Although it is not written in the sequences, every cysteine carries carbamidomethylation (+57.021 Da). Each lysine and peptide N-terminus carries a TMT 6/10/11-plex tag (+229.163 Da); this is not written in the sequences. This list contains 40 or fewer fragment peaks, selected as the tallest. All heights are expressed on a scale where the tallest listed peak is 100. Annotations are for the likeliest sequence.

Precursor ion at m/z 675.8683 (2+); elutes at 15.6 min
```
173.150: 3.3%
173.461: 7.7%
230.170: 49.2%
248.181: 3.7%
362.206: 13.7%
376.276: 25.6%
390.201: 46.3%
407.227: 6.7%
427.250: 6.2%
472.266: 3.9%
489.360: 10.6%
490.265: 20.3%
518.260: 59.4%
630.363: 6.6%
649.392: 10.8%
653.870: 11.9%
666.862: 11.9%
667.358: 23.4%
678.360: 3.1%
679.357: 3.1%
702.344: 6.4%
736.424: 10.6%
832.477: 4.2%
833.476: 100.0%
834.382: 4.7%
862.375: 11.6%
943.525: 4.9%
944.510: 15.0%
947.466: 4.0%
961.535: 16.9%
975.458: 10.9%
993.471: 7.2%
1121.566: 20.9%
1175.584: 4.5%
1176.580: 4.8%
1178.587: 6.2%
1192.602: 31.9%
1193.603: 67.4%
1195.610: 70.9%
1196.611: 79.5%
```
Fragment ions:
y(1) 376.276
y(2) 489.360
y(3) 649.392
y(4) 736.424
y(5) 833.476
y(6) 961.535
b(1) 390.201
b(2) 518.260
b(4) 702.344
b(5) 862.375
b(6) 975.458
y(6)-H2O 943.525
y(6)-NH3 944.510
y(6)-H2O 2+ 472.266
a(1) 362.206
a(2) 490.265
a(5) 834.382
a(6) 947.466
prec-H2O 2+ 666.862
prec-NH3 2+ 667.358
tag ion 230.170
ID: CQPSCLK [99%]
Modified residues: only the fixed ones
Molecular formula: C51[13C]8H101N13[15N]2O16S2
Monoisotopic mass: 1349.7201 Da
Backbone bonds with an ion: 6 of 6
Protein: Late cornified envelope-like proline-rich protein 1 (LELP1, Q5T871)
Protein positions: 31-37

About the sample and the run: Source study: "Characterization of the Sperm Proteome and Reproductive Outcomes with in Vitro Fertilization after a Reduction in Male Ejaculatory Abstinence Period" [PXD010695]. The specimen is from Homo sapiens. The sample: material: sperm from semen; clinical group: normal. Digestion was done with trypsin. MS instrument: Orbitrap Fusion | fragmentation: HCD.